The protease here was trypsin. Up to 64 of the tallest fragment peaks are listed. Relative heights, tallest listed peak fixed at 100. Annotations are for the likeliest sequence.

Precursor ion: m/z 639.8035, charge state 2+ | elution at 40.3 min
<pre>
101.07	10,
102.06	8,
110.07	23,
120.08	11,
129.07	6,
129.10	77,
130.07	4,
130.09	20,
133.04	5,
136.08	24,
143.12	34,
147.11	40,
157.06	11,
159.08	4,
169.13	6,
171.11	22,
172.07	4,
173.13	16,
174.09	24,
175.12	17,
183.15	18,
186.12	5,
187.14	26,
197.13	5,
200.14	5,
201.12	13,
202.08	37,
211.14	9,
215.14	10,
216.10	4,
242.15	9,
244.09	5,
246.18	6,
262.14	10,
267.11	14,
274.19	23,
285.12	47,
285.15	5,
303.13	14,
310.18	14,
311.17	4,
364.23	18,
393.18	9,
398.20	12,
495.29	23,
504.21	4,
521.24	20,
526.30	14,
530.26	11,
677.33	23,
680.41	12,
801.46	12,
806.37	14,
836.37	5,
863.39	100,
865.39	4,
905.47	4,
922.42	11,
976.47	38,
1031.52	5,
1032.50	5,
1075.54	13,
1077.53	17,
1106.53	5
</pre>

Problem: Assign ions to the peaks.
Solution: Q immonium at 101.07 | E immonium at 102.06 | y1-H2O at 129.10 | y1-NH3 at 130.09 | internal IG-CO at 143.12 | y1 at 147.11 | internal IG at 171.11 | a2 at 174.09 | internal TI-CO at 187.14 | internal TI-H2O at 197.13 | b2 at 202.08 | internal TI at 215.14 | internal GEG at 244.09 | y2 at 262.14 | b3-H2O at 285.12 | internal GVQ at 285.15 | b3 at 303.13 | y3 at 393.18 | b4-H2O at 398.20 | y4-NH3 at 504.21 | y4 at 521.24 | y10-H2O 2+ at 530.26 | y6 at 677.33 | y7 at 806.37 | y8 at 863.39 | y9 at 976.47 | y10 at 1077.53

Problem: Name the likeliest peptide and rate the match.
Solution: NSTIGEGVQMDK
Confidence: confident, 99%